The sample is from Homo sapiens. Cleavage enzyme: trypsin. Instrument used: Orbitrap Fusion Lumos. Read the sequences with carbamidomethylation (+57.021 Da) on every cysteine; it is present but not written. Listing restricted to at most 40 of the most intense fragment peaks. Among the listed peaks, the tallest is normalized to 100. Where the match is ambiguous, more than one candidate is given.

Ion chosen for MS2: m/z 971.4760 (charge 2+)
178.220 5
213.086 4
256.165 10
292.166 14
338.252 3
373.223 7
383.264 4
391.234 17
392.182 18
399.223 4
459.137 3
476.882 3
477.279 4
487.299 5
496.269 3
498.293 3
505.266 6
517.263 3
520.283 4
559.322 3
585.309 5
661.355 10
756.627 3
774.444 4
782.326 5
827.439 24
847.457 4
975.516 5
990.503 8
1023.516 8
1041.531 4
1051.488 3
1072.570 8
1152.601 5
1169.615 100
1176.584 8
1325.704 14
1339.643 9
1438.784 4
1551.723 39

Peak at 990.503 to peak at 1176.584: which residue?
The gap comes to 186.081. The residue that fits is tryptophan (W), residue mass 186.079.

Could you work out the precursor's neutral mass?
1940.937 Da, from (m/z − 1.00728) × 2.

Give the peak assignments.
487.299: y4, 827.439: y7 +PQD, 990.503: y8 +Y, 1176.584: y9 +W, 1339.643: y10 +Y, 1551.723: y12 +PD, 292.166: b2 +YK, 391.234: b3 +V, 373.223: b3-H2O, 585.309: b5-H2O

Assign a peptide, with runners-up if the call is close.
YKVPDYWYPQDLQAR, probability 0.99
Likely interfering peptide: LYDILGVPPGASENELKK, 2+, precursor 972.03. Ions: 392.182: b3, 505.266: b4, 774.444: b7, 847.457: y7, 975.516: y9, 1072.570: y10, 1169.615: y11, 1325.704: y13, 1438.784: y14